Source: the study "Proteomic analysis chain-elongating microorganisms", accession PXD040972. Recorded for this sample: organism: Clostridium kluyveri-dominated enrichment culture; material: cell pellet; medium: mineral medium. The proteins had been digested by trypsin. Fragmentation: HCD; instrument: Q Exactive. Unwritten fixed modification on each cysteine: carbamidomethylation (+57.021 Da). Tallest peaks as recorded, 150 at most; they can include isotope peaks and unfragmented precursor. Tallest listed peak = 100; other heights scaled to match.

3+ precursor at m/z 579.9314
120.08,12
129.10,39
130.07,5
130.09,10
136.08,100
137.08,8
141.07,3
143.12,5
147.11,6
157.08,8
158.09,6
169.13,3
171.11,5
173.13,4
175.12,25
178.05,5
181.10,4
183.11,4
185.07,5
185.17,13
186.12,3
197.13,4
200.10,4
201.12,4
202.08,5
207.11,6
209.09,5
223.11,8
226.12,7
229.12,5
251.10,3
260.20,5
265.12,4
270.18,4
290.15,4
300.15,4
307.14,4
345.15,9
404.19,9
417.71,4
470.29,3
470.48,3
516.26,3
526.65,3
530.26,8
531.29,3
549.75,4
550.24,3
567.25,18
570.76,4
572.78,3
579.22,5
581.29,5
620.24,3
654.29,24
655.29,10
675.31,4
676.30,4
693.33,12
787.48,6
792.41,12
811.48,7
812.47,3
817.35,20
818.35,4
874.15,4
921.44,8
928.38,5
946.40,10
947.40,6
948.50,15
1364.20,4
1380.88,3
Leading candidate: KSNAEYVEYSYNDR
Probability: 99%
Runners-up: none
Molecular formula: C75H108N20O28
Calculated mass: 1736.7642 Da
Precursor mass error: +4.7 ppm
Intensity explained: 55%
Bonds covered: 9 of 13
Order not shown by the fragments: K1-E5
Fragment ions:
136.08  Y immonium
175.12  y1
654.29  y5
817.35  y6
567.25  y4
693.33  b6
792.41  b7
946.40  y7
655.29  y5 13C
404.19  y3
530.26  b5
223.11  int. YS-28
157.08  b3-17(2+)
137.08  Y immonium 13C
921.44  b8
158.09  y1-17
947.40  y7 13C
928.38  y7-18
202.08  int. SN
229.12  int. VE
818.35  y6 13C
676.30  b6-17
675.31  b6-18
201.12  int. VE-28
290.15  y2
251.10  int. YS